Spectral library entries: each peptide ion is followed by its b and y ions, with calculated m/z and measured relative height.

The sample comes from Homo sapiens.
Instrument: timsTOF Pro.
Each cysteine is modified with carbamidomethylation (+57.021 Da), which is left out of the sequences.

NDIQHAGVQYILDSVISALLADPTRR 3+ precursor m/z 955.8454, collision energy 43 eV
"1262.188","999" y23++;
"736.337","811" b7;
"471.220","789" b4;
"952.036","751" y17++;
"644.347","639" y5;
"699.907","623" y13++;
"1094.110","593" y20++;
"608.279","548" b5;
"828.469","548" y7;
"963.464","518" b9;
"1198.158","466" y22++;
"679.316","421" b6;
"529.320","398" y4;
"835.406","368" b8;
"1129.629","315" y21++;
"715.385","308" y6;
"1239.612","173" b11;
"230.077","68" b2

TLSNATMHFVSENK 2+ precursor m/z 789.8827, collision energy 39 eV
"390.198","999" y3;
"1364.626","861" y12;
"477.230","804" y4;
"860.426","674" y7;
"1277.594","593" y11;
"723.367","495" y6;
"1092.514","455" y9;
"991.467","439" y8;
"1318.610","422" b12;
"487.251","414" b5;
"719.339","398" b7;
"1163.551","252" y10

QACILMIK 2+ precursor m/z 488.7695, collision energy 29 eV
"504.321","999" y4;
"617.405","696" y5;
"391.237","556" y3;
"777.436","430" y6;
"260.197","369" y2;
"473.218","269" b4;
"360.134","191" b3;
"586.302","177" b5;
"717.342","154" b6;
"830.426","131" b7;
"848.473","44" y7

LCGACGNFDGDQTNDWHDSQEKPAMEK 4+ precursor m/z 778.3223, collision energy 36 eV
"562.211","999" b5;
"1047.514","957" y9;
"733.276","859" b7;
"800.857","767" y13++;
"1275.035","760" y22++;
"274.122","753" b2;
"857.878","725" y14++;
"743.343","711" y12++;
"619.233","647" b6;
"478.233","640" y4;
"402.181","633" b4;
"650.304","584" y11++;
"880.344","584" b8;
"1029.945","577" y17++;
"524.261","570" y9++;
"908.402","520" y15++;
"995.371","514" b9;
"1052.392","500" b10;
"972.431","478" y16++;
"1058.455","464" y18++;
"575.286","415" y5;
"1115.969","338" y19++;
"1299.600","324" y11;
"703.381","267" y6;
"1162.541","239" y10;
"1396.526","239" b13

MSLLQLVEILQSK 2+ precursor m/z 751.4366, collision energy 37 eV
"816.483","999" y7;
"1057.625","807" y9;
"717.414","663" y6;
"234.145","596" y2;
"929.567","586" y8;
"362.203","500" y3;
"475.287","495" y4;
"219.080","432" b2;
"332.164","413" b3;
"573.307","389" b5;
"588.372","384" y5;
"445.248","360" b4;
"1170.709","351" y10;
"1027.586","346" b9;
"785.459","279" b7;
"686.391","274" b6;
"1283.793","235" y11;
"914.502","216" b8

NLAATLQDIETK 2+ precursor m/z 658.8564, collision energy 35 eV
"299.171","999" b3;
"947.504","841" y8;
"377.203","520" y3;
"733.373","505" y6;
"846.457","494" y7;
"605.314","489" y5;
"1089.579","415" y10;
"1018.542","394" y9;
"490.287","342" y4;
"370.208","305" b4;
"584.340","142" b6